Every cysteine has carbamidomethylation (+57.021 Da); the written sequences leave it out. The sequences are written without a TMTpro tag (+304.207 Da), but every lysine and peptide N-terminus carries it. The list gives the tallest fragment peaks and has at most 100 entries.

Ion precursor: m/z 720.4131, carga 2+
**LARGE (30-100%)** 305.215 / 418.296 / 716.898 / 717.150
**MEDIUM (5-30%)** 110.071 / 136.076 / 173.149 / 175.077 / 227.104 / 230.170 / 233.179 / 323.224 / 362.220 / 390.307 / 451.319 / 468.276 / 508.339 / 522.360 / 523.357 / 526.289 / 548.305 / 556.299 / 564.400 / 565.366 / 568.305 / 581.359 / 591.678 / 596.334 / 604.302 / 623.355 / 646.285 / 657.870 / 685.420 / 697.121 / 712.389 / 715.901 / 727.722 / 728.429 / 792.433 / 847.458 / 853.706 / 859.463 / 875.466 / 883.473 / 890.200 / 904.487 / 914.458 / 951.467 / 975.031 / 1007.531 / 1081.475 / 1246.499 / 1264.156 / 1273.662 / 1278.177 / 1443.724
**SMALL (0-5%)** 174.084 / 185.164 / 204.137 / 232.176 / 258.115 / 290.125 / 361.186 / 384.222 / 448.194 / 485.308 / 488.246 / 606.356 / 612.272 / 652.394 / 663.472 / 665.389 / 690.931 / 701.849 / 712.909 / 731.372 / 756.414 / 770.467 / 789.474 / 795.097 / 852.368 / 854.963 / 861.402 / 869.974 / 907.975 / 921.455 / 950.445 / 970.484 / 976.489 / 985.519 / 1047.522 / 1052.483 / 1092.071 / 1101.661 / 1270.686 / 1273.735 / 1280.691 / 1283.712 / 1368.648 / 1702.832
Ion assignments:
| m/z | ion |
|---|---|
| 451.319 | y1 |
| 508.339 | y2 |
| 565.366 | y3 |
| 728.429 | y4 |
| 859.463 | y5 |
| 418.296 | b1 |
| 581.359 | b2 |
| 875.466 | b4 |
| 390.307 | a1 |
| 136.076 | immonium Y |
| 305.215 | cleaved tag |
Putative peptide: IYMYGGK [99%]
Modified residues: only the fixed ones | Formula: C55[13C]14H108N10[15N]4O16S | Theoretical neutral mass: 1438.8140 Da | Precursor error: -1.6 ppm | Share of listed intensity explained: 25% | Bond coverage: 6 of 6 | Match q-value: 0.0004 | Source protein: Attractin (ATRN, O75882) | Position in protein: 404-410 | Taxon: Homo sapiens | Precursor neutral mass: 1438.812 Da

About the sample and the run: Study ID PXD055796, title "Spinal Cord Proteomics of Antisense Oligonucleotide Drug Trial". The biological source of the sample is Homo sapiens. Sample conditions: run type: fraction series; material: spinal cord tissue; extract: high-pH reversed-phase peptide fraction; fraction: 28. Peptides were generated by digestion with trypsin. Mass spectrometer: Orbitrap Astral. Fragmentation method: HCD.